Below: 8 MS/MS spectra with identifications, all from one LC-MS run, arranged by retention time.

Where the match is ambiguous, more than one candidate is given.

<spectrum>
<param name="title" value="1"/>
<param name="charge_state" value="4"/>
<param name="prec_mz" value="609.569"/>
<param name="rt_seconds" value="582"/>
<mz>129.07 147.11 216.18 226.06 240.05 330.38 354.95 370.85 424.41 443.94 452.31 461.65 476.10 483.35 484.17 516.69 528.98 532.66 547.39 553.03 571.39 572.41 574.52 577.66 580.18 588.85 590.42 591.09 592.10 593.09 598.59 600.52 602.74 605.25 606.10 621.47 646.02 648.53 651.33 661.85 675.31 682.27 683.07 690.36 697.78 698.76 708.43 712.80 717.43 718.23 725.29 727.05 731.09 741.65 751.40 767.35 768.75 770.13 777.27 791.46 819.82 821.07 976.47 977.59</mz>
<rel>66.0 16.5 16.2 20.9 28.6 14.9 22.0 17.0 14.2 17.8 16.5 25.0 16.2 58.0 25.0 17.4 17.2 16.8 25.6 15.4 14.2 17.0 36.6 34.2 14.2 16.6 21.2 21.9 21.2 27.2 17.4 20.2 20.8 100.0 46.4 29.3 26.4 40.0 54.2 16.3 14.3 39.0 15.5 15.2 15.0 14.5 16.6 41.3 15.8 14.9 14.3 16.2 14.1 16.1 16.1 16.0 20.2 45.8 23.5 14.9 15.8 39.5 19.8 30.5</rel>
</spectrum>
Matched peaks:
- 226.06: b2
- 354.95: b3
- 483.35: y8^2+
- 591.09: y10^2+
- 605.25: parent-H2O^4+
- 648.53: y11^2+
- 651.33: y17^3+
- 682.27: b6
- 712.80: y12^2+
- 767.35: y6
- 770.13: y20^3+
- 777.27: y13^2+ or b7-H2O
- 821.07: y14^2+
- 976.47: y17^2+
Suggested sequence: KPEEPTLSEEDSKPTPNKRPR (99%)
Mods: none | Explained intensity: 35% | Backbone bonds with an ion: 11 of 20 | Order not fixed by the main ion series: P5-T6, S8-E9, S12-K13, P14-T15, P16-R21

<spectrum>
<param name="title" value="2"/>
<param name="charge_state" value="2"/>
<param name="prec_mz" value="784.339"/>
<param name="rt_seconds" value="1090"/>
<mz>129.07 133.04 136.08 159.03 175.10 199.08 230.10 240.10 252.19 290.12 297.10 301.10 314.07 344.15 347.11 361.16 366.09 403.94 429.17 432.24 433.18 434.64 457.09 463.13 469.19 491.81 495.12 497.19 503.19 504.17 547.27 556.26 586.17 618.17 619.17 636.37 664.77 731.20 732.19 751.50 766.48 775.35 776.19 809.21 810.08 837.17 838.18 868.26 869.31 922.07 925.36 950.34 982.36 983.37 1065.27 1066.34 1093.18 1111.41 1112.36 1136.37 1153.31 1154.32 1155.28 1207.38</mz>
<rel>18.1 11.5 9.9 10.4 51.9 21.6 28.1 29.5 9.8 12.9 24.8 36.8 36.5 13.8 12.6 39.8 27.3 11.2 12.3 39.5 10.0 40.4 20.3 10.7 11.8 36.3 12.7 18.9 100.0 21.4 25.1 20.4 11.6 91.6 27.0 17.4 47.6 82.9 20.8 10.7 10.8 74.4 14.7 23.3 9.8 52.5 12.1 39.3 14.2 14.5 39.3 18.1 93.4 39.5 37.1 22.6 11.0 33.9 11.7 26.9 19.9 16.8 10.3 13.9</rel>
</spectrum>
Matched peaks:
- 159.03: imm. W
- 175.10: y1
- 240.10: b2
- 297.10: b3
- 344.15: y2-NH3
- 361.16: y2
- 432.24: y3
- 433.18: y3 13C
- 434.64: y7^2+
- 457.09: b4
- 463.13: y8^2+
- 491.81: y9^2+
- 503.19: y4
- 504.17: y4 13C
- 556.26: y10^2+
- 586.17: b5
- 618.17: y5
- 619.17: y5 13C
- 636.37: y11^2+
- 664.77: y12^2+
- 731.20: y6
- 732.19: y6 13C
- 775.35: parent-H2O^2+
- 809.21: a8
- 837.17: b8
- 838.18: b8 13C
- 868.26: y7
- 869.31: y7 13C
- 925.36: y8
- 950.34: b9
- 982.36: y9
- 983.37: y9 13C
- 1065.27: b10
- 1066.34: b10 13C
- 1111.41: y10
- 1112.36: y10 13C
- 1136.37: b11
- 1207.38: b12
Suggested sequence: (-17.03)-QQGC(+57.02)EGGHLDAAWR (99%)
Mods: cyclisation to pyroglutamate on the N-terminus and carbamidomethylation on C4 | Explained intensity: 75% | Backbone bonds with an ion: 12 of 13 | Order not fixed by the main ion series: Q1-Q2

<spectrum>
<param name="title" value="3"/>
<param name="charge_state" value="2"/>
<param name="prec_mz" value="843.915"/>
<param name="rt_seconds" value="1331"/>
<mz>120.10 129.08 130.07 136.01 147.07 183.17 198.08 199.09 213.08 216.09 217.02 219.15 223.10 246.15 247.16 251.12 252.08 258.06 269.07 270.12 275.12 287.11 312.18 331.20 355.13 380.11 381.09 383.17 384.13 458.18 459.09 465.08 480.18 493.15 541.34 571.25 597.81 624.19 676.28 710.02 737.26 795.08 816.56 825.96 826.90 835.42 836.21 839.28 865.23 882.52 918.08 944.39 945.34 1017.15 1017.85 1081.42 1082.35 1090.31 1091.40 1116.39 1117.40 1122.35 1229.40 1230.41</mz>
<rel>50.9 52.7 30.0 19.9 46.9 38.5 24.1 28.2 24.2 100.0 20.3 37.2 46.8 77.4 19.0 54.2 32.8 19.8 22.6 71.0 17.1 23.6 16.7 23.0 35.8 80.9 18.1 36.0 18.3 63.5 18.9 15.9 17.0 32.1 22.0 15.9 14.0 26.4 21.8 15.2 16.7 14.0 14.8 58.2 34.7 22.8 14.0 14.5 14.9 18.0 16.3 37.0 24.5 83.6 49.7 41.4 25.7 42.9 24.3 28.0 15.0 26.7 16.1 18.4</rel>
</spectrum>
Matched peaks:
- 129.08: y1-H2O
- 136.01: imm. Y
- 147.07: y1
- 223.10: a2
- 246.15: y2
- 251.12: b2
- 380.11: b3
- 381.09: b3 13C
- 458.18: y4
- 459.09: y4 13C
- 493.15: b4
- 541.34: y9^2+
- 571.25: y5
- 597.81: y10^2+
- 944.39: y8
- 945.34: y8 13C
- 1081.42: y9
- 1082.35: y9 13C
- 1116.39: b9
- 1117.40: b9 13C
- 1229.40: b10
Suggested sequence: SYEILHDEELPDVK (99%)
Mods: none | Explained intensity: 37% | Backbone bonds with an ion: 9 of 13 | Order not fixed by the main ion series: S1-Y2, D7-E9, P11-D12

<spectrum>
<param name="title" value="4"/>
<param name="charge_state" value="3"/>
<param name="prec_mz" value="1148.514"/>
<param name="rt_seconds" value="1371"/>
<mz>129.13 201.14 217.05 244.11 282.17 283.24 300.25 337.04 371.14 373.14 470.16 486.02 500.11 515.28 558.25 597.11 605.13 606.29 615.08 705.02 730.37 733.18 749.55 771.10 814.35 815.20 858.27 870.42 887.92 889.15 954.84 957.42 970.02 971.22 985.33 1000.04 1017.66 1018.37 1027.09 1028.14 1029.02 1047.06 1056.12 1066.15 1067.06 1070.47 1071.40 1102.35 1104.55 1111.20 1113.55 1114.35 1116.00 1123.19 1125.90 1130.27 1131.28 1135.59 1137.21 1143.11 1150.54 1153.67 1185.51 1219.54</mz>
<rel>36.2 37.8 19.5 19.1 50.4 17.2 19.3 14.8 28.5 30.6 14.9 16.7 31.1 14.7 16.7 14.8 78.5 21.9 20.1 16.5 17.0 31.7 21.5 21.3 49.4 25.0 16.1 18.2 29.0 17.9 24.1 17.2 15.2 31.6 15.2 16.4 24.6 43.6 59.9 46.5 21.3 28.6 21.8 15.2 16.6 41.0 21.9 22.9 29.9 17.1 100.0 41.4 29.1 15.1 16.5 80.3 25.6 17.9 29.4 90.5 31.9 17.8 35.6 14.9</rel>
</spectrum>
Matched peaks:
- 201.14: b2
- 217.05: y2-H2O
- 300.25: b3
- 371.14: b4
- 486.02: b5 or b9^2+
- 597.11: b6-H2O
- 605.13: y6
- 606.29: y6 13C
- 615.08: b6
- 733.18: y7
- 814.35: b15^2+
- 858.27: b8
- 887.92: b16^2+
- 1027.09: b18^2+
- 1070.47: b10
- 1071.40: b10 13C
- 1130.27: y20^2+
- 1185.51: b11
- 1219.54: y11
Suggested sequence: ISVADEDKLVDAKNEFYDGDQDQDKPDSAES (99%)
Mods: none | Explained intensity: 35% | Backbone bonds with an ion: 13 of 30 | Order not fixed by the main ion series: I1-S2, D5-E6, D7-K8, L9-V10, A12-E15, Y17-D18, G19-D20, Q21-D24, P26-S31

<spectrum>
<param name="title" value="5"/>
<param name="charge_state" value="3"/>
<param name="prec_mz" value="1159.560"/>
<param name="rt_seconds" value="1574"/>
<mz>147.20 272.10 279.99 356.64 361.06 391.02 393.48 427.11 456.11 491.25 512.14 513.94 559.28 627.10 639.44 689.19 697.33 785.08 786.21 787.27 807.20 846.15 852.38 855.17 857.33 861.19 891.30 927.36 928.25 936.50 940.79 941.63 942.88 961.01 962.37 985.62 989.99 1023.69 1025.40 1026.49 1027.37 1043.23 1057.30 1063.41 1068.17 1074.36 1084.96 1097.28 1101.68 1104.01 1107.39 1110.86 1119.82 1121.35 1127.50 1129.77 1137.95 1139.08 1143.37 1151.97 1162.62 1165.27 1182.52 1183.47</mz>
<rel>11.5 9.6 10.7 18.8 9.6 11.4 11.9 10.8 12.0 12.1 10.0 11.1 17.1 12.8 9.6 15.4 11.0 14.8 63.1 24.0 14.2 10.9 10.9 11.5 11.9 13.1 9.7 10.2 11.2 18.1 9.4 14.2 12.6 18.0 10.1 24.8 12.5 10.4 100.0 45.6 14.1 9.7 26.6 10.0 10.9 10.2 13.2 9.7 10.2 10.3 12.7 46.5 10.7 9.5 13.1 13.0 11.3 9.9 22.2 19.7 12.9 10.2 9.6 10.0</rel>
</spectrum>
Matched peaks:
- 272.10: y2
- 689.19: y7
- 786.21: y8
- 787.27: y8 13C
- 807.20: y19^2+
- 857.33: y9
- 928.25: y10
- 961.01: b17^2+
- 985.62: y22^2+
- 1025.40: y11
- 1026.49: y11 13C
- 1183.47: y13
Suggested sequence: GNYTMFDNVIRPVPMQGGSTGASAPAAPSSTAAPR (90%)
Mods: none | Explained intensity: 34% | Backbone bonds with an ion: 10 of 34 | Order not fixed by the main ion series: G1-V13, P14-Q16, G18-A22, S23-A24, S29-A33, P34-R35

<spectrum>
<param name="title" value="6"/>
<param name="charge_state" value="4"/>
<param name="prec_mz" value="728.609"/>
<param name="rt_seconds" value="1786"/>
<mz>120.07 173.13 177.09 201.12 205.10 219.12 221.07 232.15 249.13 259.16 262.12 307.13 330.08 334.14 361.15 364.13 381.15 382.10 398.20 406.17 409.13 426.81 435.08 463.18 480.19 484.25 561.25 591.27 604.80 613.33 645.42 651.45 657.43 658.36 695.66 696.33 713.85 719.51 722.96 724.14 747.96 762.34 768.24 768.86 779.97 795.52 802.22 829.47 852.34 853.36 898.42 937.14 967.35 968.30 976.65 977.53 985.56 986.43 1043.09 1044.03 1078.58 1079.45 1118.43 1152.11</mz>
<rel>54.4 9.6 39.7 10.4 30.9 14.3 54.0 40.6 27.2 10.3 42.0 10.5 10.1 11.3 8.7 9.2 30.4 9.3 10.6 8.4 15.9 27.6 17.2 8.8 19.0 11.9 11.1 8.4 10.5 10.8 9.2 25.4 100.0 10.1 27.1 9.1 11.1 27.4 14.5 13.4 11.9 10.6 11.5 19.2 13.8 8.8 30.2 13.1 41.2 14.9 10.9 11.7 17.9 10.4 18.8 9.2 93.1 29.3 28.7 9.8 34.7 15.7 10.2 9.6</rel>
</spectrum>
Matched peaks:
- 120.07: imm. F
- 177.09: a2
- 205.10: b2
- 232.15: y2
- 262.12: b3
- 381.15: a4
- 398.20: y7^2+
- 409.13: b4
- 426.81: y8^2+
- 561.25: y5
- 591.27: b6-H2O or y16^3+
- 657.43: y18^3+
- 695.66: y19^3+
- 795.52: y7
- 852.34: y8
- 853.36: y8 13C
Suggested sequence: GFGFVTFADPTNVNHVLQNGPHTLDGR with an M+1 precursor (90%)
Mods: none | Explained intensity: 38% | Backbone bonds with an ion: 9 of 26 | Order not fixed by the main ion series: G1-F2, V5-A8, P10-N19, P21-H22, T23-D25, G26-R27

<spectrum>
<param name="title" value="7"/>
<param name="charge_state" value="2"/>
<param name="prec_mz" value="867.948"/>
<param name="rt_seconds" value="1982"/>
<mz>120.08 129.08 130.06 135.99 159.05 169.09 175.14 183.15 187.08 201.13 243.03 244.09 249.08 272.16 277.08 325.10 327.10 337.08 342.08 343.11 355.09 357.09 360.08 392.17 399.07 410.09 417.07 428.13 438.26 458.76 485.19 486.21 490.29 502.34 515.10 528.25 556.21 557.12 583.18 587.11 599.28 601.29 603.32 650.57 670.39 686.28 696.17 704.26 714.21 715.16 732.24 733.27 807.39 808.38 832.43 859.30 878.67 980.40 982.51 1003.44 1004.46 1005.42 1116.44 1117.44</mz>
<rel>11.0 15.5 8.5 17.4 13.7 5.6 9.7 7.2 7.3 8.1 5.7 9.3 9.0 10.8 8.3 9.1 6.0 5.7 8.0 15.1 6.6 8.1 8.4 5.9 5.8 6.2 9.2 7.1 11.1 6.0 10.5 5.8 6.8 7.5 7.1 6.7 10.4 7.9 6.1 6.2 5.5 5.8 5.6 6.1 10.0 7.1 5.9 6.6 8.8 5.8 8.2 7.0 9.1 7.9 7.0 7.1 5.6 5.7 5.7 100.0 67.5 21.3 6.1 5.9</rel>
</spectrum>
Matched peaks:
- 120.08: imm. F
- 175.14: y1
- 249.08: a2
- 272.16: y2
- 277.08: b2
- 325.10: y3-H2O
- 343.11: y3
- 360.08: b3-H2O
- 417.07: b4-H2O
- 490.29: y4
- 502.34: y9^2+
- 601.29: b6-H2O
- 670.39: y13-H2O^2+
- 704.26: a7
- 714.21: b7-H2O
- 732.24: b7
- 807.39: y7
- 1003.44: y9
- 1004.46: y9 13C
Suggested sequence: EFTGPSLPVSMVFAPR (99%)
Mods: none | Explained intensity: 48% | Backbone bonds with an ion: 7 of 15 | Order not fixed by the main ion series: E1-F2, T3-L7, P8-V9, S10-V12

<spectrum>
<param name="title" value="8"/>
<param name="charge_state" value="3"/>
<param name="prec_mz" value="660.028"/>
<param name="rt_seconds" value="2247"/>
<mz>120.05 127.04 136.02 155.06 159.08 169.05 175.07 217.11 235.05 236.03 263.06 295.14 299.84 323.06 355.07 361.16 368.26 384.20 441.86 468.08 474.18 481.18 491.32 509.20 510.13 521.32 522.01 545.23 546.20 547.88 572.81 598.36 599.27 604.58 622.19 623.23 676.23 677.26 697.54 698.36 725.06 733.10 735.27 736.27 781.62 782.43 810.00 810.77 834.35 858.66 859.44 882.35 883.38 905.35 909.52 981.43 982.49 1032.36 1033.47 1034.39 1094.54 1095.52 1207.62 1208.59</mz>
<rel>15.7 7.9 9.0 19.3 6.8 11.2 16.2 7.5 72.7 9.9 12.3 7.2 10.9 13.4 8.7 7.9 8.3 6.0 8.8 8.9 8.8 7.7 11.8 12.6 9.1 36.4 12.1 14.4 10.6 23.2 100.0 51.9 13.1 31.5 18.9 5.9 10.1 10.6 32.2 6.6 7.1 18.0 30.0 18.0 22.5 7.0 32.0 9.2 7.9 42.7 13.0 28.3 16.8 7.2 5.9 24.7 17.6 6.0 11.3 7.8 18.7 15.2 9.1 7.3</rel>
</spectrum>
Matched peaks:
- 120.05: imm. F
- 159.08: imm. W
- 175.07: y1
- 235.05: a2
- 263.06: b2
- 299.84: y5^2+
- 368.26: y6^2+
- 441.86: y7^2+
- 491.32: y8^2+
- 521.32: y13^3+
- 547.88: y9^2+
- 572.81: y15^3+
- 598.36: y5
- 599.27: y5 13C
- 604.58: y10^2+
- 622.19: b11^2+
- 697.54: y11^2+
- 733.10: y12^2+
- 735.27: y6
- 736.27: y6 13C
- 781.62: y13^2+
- 810.00: y14^2+
- 858.66: y15^2+
- 882.35: y7
- 883.38: y7 13C
- 981.43: y8
- 982.49: y8 13C
- 1094.54: y9
- 1095.52: y9 13C
- 1207.62: y10
- 1208.59: y10 13C
Suggested sequence: DFPGPAWLLVFHPNVLR (99%)
Mods: none | Explained intensity: 71% | Backbone bonds with an ion: 12 of 16 | Order not fixed by the main ion series: D1-F2, P13-L16

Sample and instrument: Organisms in this study: Drosophila melanogaster and Homo sapiens. Conditions of this sample: strain: S2. The digest was prepared with trypsin. The mass spectrometer used for acquisition was Orbitrap Fusion. The fragment scans are low resolution (about ±0.5 m/z).